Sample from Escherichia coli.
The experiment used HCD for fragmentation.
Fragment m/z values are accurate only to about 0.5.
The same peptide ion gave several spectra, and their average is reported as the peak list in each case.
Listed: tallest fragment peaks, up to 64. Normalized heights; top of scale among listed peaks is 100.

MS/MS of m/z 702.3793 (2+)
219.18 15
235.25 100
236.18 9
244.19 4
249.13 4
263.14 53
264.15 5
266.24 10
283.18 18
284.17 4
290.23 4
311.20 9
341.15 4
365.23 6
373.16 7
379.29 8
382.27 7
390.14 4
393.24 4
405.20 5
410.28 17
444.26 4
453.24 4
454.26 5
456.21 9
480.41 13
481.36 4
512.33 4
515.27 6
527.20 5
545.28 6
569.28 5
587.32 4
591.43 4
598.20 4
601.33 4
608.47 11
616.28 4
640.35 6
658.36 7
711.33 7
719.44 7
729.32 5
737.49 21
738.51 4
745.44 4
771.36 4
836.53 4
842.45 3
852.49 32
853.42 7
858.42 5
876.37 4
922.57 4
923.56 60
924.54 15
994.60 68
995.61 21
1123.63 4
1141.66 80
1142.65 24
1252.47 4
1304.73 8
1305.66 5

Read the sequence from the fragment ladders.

The precursor at m/z 702.3793, charge 2+, has a neutral mass of 1402.744 Da.

y ions, from the C-terminus, starting at water plus a proton (19.018):
y 266.24: +247.22 = an unresolved gap
y 379.29: +113.05 = L/I
y 480.41: +101.12 = T
y 608.47: +128.06 = K/Q
y 737.49: +129.02 = E
y 852.49: +115.00 = D
y 923.56: +71.07 = A
y 994.60: +71.04 = A
y 1141.66: +147.06 = F
y 1304.73: +163.07 = Y
Remainder from the last y ion to MH+: 99.02 = V

Take a proton (1.007) as the start and read the b series from the N-terminus:
b2 263.14: +262.13 = a mass that would fit D + F, or D + M(+15.99), or M + M, or V + Y
b3 410.28: +147.14 = F

These singly charged ions give only part of the sequence: VYFAADE(K/Q)TL(247.22 Da). I and L are not distinguished.

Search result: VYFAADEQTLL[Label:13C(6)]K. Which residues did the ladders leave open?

247.22: L[Label:13C(6)]K, 247.199 by calculation
Calculated mass 1402.744 Da; observed 1402.744 Da.

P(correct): 0.99
Peaks accounted for: 266.24 -> y2, 379.29 -> y3, 480.41 -> y4, 608.47 -> y5, 737.49 -> y6, 852.49 -> y7, 923.56 -> y8, 994.60 -> y9, 1141.66 -> y10, 1304.73 -> y11, 263.14 -> b2, 410.28 -> b3, 591.43 -> y5-17, 719.44 -> y6-18, 1123.63 -> y10-18, 393.24 -> b3-17, 235.25 -> a2, 382.27 -> a3, 738.51 -> y6 iso1, 853.42 -> y7 iso1, 995.61 -> y9 iso1, 1142.65 -> y10 iso1, 1305.66 -> y11 iso1